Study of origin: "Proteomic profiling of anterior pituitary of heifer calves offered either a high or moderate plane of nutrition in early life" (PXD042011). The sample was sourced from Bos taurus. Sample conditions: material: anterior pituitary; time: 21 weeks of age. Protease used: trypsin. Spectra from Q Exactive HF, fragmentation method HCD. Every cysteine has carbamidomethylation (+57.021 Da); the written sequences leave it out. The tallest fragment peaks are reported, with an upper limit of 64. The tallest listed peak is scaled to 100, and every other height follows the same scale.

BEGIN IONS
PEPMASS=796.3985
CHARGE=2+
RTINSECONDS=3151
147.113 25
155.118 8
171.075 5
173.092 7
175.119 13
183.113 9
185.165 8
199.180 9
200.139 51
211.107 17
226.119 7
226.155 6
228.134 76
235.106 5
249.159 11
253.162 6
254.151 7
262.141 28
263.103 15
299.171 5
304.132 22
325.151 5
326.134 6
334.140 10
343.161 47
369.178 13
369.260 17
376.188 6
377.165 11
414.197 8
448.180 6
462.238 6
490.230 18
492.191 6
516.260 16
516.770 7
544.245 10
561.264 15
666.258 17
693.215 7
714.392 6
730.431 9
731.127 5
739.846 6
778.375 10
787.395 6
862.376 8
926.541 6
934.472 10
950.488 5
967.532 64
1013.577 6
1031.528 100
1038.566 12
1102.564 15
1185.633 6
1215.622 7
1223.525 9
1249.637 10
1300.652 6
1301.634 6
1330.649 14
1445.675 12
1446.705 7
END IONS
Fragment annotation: y1 (175.119) | a2 (200.139) | b2-17 (211.107) | int APG (226.119) | b2 (228.134) | int DF-28 (235.106) | int PGV (254.151) | int DF (263.103) | b3-18 (325.151) | b3-17 (326.134) | int DFA (334.140) | b3 (343.161) | int LDF (376.188) | b4 (490.230) | b5-17 (544.245) | b5 (561.264) | y6-64 (714.392) | y6 (778.375) | precursor-18^2 (787.395) | y8 (934.472) | y9-64 (967.532) | y9 (1031.528) | y10-64 (1038.566) | y10 (1102.564) | y11-64 (1185.633) | y11 (1249.637)
Candidate: NLDFAPGVNM[+15.9949]QTIR (prob. 99%)
Modifications: oxidation on M10
Calculated monoisotopic mass: 1590.7824 Da
Precursor mass error: +0.0 ppm
Explained intensity: 60%
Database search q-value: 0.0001
Protein: FRAS1-related extracellular matrix protein 2 (FREM2, F1MFH3)
Precursor neutral mass: 1590.782 Da
Residues the ladder does not order: N1-L2, G7-V8, N9-I13